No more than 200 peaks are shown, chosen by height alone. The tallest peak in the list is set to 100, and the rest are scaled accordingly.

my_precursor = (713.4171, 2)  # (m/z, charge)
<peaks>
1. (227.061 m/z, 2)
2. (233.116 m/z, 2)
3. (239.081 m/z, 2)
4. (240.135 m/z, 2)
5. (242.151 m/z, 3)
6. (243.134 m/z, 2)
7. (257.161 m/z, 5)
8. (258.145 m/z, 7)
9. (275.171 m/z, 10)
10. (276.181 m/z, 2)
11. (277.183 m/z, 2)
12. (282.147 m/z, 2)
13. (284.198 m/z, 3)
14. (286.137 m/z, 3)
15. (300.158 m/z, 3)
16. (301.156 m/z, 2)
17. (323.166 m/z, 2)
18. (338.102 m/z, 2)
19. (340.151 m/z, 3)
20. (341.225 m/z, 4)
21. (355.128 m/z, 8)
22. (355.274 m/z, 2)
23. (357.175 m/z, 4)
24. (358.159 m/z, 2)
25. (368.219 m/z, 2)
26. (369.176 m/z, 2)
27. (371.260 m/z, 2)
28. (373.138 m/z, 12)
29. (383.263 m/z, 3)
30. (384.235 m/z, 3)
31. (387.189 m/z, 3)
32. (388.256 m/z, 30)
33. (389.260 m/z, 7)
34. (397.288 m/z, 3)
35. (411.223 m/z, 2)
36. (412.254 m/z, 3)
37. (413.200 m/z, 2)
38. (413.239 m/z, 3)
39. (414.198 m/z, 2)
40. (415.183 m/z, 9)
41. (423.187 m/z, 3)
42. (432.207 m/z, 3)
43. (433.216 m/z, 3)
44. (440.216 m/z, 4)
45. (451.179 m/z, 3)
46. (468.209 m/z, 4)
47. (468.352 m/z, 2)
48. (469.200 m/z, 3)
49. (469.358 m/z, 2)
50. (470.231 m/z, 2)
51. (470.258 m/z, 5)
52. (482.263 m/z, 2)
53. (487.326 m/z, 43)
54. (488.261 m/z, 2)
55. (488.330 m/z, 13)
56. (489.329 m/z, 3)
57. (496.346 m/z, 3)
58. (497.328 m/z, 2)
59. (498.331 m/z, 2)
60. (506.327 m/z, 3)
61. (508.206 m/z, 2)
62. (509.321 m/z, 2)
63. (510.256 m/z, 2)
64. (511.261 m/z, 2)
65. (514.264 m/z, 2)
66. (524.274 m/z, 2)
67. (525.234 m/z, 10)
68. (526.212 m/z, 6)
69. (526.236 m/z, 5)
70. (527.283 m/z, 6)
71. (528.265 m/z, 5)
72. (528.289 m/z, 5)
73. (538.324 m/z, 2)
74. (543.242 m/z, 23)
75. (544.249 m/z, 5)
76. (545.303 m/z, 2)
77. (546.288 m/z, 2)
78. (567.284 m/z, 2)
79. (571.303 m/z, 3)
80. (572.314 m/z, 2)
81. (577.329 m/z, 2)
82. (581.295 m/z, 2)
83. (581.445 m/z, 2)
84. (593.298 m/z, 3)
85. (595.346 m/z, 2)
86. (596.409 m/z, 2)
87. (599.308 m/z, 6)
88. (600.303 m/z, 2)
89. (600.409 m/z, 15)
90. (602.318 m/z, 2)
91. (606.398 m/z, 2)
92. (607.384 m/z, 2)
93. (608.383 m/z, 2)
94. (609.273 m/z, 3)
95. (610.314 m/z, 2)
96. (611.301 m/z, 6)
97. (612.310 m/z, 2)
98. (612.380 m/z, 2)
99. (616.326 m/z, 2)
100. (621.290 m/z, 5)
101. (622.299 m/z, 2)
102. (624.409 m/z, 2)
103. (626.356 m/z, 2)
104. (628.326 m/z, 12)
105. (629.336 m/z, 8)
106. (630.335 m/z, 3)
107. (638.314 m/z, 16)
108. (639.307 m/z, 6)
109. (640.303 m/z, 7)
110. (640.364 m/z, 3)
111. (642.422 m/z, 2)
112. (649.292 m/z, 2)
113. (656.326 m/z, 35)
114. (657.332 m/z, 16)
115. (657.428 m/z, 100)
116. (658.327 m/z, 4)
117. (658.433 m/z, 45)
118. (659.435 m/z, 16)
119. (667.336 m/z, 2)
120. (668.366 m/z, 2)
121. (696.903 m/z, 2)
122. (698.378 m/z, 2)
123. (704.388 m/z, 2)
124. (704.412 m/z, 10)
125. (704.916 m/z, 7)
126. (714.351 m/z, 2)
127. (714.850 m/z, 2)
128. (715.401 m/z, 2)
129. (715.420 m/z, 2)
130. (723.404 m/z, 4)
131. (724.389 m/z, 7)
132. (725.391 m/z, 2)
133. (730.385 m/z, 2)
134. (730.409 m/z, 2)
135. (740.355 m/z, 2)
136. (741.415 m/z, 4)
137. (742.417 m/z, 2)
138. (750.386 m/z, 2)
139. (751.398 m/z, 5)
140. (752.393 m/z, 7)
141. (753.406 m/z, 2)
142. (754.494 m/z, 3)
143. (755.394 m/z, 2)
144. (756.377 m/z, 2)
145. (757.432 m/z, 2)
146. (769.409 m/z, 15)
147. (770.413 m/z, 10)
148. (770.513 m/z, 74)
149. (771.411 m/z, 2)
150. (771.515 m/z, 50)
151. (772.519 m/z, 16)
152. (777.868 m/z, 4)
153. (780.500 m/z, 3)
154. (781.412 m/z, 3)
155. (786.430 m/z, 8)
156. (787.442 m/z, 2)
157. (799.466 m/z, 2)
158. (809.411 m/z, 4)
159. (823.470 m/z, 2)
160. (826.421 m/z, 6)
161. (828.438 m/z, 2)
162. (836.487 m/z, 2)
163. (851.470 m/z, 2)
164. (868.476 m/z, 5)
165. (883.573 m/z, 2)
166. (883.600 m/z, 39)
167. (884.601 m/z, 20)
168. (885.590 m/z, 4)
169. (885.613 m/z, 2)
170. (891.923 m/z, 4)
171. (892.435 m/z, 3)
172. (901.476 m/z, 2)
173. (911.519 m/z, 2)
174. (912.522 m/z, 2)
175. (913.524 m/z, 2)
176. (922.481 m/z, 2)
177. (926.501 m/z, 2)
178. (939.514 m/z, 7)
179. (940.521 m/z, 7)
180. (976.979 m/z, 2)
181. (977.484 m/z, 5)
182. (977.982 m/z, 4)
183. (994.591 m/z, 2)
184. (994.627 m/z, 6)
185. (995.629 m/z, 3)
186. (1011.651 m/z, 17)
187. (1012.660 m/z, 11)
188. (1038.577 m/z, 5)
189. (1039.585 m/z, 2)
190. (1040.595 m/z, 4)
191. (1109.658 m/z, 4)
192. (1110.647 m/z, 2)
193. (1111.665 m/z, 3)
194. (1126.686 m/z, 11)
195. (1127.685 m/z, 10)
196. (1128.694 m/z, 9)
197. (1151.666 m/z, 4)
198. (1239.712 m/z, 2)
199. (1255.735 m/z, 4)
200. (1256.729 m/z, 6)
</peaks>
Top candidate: GLEDQLLGIVIQK
Confidence in the match: 99%
Also possible: n/a
Modifications: none
Theoretical neutral mass: 1424.8239 Da
Mass error: -3.0 ppm
Cleavages seen: 10 of 12
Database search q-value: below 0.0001
Measured neutral mass: 1424.820 Da
Fragment ions: 242.151 [int. QL], 243.134 [int. LE], 257.161 [y2-H2O], 258.145 [y2-NH3], 275.171 [y2], 282.147 [b3-H2O], 284.198 [int. LLG], 300.158 [b3], 340.151 [int. LED-H2O], 355.128 [int. EDQ-H2O], 357.175 [int. DQL], 358.159 [int. LED], 373.138 [int. EDQ], 383.263 [int. LGIV], 387.189 [a4], 388.256 [y3], 389.260 [y3 13C], 412.254 [int. QLLG], 415.183 [b4], 470.258 [int. DQLL], 487.326 [y4], 488.330 [y4 13C], 489.329 [y4 13C2], 506.327 [y9(2+)], 525.234 [b5-H2O], 526.212 [b5-NH3], 526.236 [b5-H2O 13C], 543.242 [b5], 544.249 [b5 13C], 600.409 [y5], 628.326 [a6], 638.314 [b6-H2O], 639.307 [b6-NH3], 656.326 [b6], 657.332 [b6 13C], 657.428 [y6], 658.433 [y6 13C], 659.435 [y6 13C2], 704.412 [prec-H2O(2+)], 704.916 [prec-H2O(2+) 13C], 741.415 [a7], 742.417 [a7 13C], 751.398 [b7-H2O], 752.393 [b7-NH3], 769.409 [b7], 770.413 [b7 13C], 770.513 [y7], 771.411 [b7 13C2], 771.515 [y7 13C], 772.519 [y7 13C2], 809.411 [b8-NH3], 826.421 [b8], 883.600 [y8], 884.601 [y8 13C], 911.519 [a9], 912.522 [a9 13C], 913.524 [a9 13C2], 922.481 [b9-NH3], 939.514 [b9], 940.521 [b9 13C], 994.627 [y9-NH3], 995.629 [y9-NH3 13C], 1011.651 [y9], 1012.660 [y9 13C], 1038.577 [b10], 1039.585 [b10 13C], 1109.658 [y10-NH3], 1126.686 [y10], 1127.685 [y10 13C], 1128.694 [y10 13C2], 1151.666 [b11], 1255.735 [y11]

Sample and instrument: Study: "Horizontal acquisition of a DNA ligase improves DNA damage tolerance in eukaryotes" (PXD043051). Source organism: Adineta vaga. Sample details: material: whole animal soluble protein extract. Digested with trypsin. The instrument was timsTOF Pro.